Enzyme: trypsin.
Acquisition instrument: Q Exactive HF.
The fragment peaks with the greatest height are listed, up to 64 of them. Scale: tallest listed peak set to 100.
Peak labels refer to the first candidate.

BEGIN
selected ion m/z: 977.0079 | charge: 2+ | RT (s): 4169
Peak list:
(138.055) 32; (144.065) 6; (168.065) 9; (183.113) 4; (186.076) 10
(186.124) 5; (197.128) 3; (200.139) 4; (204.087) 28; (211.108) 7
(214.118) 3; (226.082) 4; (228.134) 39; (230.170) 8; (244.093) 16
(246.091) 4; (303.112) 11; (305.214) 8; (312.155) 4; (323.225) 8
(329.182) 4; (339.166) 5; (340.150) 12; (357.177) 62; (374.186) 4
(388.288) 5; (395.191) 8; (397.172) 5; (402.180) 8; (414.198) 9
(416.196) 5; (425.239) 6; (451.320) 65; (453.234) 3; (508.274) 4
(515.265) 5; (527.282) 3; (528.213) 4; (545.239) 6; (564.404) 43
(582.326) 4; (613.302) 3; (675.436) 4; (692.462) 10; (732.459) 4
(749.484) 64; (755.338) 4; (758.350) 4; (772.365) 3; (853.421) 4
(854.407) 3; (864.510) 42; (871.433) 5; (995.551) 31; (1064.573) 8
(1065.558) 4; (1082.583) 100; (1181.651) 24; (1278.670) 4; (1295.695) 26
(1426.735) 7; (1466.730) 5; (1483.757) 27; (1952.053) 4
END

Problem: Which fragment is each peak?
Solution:
186.124,internal NV-CO
200.139,a2
211.108,b2-NH3
214.118,internal NV
226.082,internal NE-H2O
228.134,b2
244.093,internal NE
246.091,internal MN
303.112,internal GMN
305.214,whole tag
329.182,a3
339.166,b3-H2O
340.150,b3-NH3
357.177,b3
402.180,internal GMNV
414.198,internal NEIG
416.196,internal IGMN
451.320,y1
453.234,b4-NH3
527.282,b5
564.404,y2
582.326,y8-H2O++
675.436,y3-NH3
692.462,y3
732.459,y4-NH3
749.484,y4
755.338,b7-NH3
772.365,b7
853.421,b8-H2O
854.407,b8-NH3
864.510,y5
871.433,b8
995.551,y6
1064.573,y7-H2O
1065.558,y7-NH3
1082.583,y7
1181.651,y8
1278.670,y9-NH3
1295.695,y9
1426.735,y10
1466.730,y11-NH3
1483.757,y11

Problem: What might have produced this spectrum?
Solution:
1. LNEIGMNVSMDGQLK(tmtpro) (99%)

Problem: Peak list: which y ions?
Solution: y1, y2, y3, y4, y5, y6, y7, y8, y9, y10 and y11.